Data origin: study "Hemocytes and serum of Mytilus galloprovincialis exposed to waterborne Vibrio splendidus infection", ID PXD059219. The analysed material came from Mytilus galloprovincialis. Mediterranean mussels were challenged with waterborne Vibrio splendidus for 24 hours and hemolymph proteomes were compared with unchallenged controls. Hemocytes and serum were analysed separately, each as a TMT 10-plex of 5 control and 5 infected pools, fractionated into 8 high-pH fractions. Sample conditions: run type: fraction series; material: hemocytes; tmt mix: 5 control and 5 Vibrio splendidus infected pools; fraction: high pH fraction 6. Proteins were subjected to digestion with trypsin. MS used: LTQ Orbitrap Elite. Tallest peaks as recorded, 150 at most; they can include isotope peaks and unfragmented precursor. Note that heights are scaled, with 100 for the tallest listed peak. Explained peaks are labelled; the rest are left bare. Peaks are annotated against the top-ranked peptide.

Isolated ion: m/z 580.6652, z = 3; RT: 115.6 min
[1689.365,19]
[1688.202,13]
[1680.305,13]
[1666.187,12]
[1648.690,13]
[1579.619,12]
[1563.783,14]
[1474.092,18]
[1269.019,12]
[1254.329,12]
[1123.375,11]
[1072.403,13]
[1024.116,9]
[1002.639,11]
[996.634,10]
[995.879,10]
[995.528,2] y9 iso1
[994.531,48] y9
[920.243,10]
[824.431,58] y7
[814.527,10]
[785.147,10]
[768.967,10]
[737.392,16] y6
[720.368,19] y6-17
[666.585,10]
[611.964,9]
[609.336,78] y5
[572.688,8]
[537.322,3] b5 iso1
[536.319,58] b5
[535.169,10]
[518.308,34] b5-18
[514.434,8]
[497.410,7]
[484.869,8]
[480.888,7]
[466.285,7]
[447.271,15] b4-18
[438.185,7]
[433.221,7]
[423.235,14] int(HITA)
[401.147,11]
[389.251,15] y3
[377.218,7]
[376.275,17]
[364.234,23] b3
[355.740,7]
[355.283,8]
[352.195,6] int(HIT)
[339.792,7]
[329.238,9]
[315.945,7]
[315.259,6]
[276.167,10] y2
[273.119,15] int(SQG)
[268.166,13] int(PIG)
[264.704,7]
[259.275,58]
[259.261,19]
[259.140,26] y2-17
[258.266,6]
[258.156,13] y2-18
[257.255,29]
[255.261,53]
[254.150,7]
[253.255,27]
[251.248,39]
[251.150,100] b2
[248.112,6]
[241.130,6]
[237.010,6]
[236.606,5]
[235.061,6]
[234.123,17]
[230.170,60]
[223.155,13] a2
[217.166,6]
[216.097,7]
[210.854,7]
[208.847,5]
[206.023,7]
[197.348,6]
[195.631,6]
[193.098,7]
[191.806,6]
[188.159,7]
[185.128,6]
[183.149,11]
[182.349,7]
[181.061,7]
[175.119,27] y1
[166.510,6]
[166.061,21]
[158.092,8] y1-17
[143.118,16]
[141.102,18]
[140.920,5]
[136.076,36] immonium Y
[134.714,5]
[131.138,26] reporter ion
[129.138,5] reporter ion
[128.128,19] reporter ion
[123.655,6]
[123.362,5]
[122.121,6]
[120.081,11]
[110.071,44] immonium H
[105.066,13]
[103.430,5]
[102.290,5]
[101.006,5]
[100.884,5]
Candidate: LHITAPIGLSQGYLTR 99%
Intensity explained: 43%
Backbone bonds with an ion: 10 of 15
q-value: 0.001
Taxon: Mytilus galloprovincialis
Measured neutral mass: 1738.974 Da